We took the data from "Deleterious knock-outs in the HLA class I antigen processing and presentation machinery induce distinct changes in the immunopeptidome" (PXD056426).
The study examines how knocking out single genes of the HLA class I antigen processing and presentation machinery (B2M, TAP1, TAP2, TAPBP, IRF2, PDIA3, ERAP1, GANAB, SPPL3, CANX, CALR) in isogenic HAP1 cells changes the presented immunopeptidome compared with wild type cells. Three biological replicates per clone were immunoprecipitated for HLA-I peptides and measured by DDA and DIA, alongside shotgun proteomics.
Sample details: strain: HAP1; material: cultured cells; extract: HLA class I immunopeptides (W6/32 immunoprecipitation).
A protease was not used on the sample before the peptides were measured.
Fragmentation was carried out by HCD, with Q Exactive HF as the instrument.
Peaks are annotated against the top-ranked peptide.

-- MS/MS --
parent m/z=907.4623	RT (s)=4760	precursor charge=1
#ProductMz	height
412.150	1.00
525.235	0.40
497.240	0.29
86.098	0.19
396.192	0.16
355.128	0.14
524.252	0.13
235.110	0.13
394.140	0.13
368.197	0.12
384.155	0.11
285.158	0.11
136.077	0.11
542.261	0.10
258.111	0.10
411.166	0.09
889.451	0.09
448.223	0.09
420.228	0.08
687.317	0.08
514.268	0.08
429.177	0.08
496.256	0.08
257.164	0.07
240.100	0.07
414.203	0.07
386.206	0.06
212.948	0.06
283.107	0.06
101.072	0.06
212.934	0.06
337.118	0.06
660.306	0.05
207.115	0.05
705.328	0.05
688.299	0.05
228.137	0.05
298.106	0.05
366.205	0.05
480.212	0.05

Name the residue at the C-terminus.
Leucine or isoleucine, L/I.

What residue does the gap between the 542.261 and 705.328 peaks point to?
The step is 163.067; tyrosine (Y) has residue mass 163.063 and matches it.

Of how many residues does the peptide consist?
9 residues long.

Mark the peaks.
- y3 +YAL, 366.205
- b2 +QE, 258.111
- b5 +GGG, 429.177
- b6 +L, 542.261
- b7 +Y, 705.328
- b4-NH3, 355.128
- b5-H2O, 411.166
- b5-NH3, 412.150
- b6-H2O, 524.252
- b6-NH3, 525.235
- b7-H2O, 687.317
- b7-NH3, 688.299
- a1, 101.072
- a6, 514.268
- p-H2O, 889.451
- internal YA-CO, 207.115
- internal GGL, 228.137
- internal YA, 235.110
- internal GGGL, 285.158
- imm L/I, 86.098
- imm Y, 136.077

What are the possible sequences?
1) QEGGGLYAL [99%]